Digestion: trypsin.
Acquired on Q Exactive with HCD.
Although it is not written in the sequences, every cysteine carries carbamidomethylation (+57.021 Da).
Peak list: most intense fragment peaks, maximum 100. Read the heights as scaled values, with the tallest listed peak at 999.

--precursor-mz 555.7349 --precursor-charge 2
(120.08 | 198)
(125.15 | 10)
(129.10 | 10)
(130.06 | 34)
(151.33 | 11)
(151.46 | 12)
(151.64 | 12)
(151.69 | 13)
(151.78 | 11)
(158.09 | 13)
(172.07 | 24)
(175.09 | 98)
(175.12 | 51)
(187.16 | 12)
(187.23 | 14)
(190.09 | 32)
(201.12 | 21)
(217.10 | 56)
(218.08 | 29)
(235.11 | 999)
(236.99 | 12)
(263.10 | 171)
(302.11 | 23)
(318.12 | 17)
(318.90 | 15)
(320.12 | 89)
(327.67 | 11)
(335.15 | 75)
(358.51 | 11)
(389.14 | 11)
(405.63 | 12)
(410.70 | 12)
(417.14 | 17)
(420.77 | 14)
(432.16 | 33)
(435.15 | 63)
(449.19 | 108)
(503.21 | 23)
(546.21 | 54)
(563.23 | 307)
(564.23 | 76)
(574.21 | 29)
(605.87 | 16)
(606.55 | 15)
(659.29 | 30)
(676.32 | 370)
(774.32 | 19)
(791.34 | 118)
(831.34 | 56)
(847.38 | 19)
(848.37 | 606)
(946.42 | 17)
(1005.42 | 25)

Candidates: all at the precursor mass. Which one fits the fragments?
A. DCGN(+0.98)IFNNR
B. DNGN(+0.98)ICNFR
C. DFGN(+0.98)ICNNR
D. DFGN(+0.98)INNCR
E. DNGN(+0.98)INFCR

Answer: D
Ion matches (b and y): 1 for A, 1 for B, 8 for C, 10 for D and 2 for E.

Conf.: 99%
Peak labels: 175.12: y1, 335.15: y2, 449.19: y3, 563.23: y4, 676.32: y5, 791.34: y6, 848.37: y7, 263.10: b2, 320.12: b3, 435.15: b4, 158.09: y1-NH3, 318.12: y2-NH3, 432.16: y3-NH3, 546.21: y4-NH3, 659.29: y5-NH3, 774.32: y6-NH3, 831.34: y7-NH3, 302.11: b3-H2O, 417.14: b4-H2O, 235.11: a2, 120.08: Imm-F